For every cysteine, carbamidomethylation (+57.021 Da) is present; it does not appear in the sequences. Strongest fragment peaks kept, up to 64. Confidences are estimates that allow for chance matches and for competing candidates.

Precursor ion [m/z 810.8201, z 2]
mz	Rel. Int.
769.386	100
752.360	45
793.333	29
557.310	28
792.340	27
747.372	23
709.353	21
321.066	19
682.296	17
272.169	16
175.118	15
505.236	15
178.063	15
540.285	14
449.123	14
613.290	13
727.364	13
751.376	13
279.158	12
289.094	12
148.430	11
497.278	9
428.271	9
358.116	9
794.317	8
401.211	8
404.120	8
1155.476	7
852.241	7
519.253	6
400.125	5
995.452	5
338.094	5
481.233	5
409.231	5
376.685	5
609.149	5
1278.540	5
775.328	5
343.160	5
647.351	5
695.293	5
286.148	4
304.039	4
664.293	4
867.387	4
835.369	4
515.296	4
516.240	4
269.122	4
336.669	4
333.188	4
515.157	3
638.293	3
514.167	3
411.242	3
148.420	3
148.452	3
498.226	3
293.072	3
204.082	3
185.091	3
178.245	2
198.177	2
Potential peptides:
#1 CCQCGADPDERPR, probability 99%
Monoisotopic mass: 1619.6239 Da
Explained intensity: 50%
Cleavages seen: 8 of 12
Fragment matches:
y_1: 175.118
y_2: 272.169
internal ER: 286.148
internal CQ: 289.094
a_2: 293.072
b_2: 321.066
y_6-NH3^2+: 376.685
internal CGAD: 404.120
y_3-NH3: 411.242
y_3: 428.271
b_3: 449.123
y_9-NH3^2+: 498.226
y_4-NH3: 540.285
y_4: 557.310
b_4: 609.149
y_6-H2O: 751.376
y_6-NH3: 752.360
y_6: 769.386
b_7: 852.241
y_7-NH3: 867.387
y_9-NH3: 995.452
y_10-NH3: 1155.476

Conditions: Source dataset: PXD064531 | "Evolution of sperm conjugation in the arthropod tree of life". Experimental condition: organism: Cuerna striata; material: spermatostyles (pooled from several males); extract: SDS-PAGE gel slice, in-gel tryptic digest; fraction: gel slice 3. Protease used: trypsin. The spectra were recorded on Orbitrap Fusion Lumos.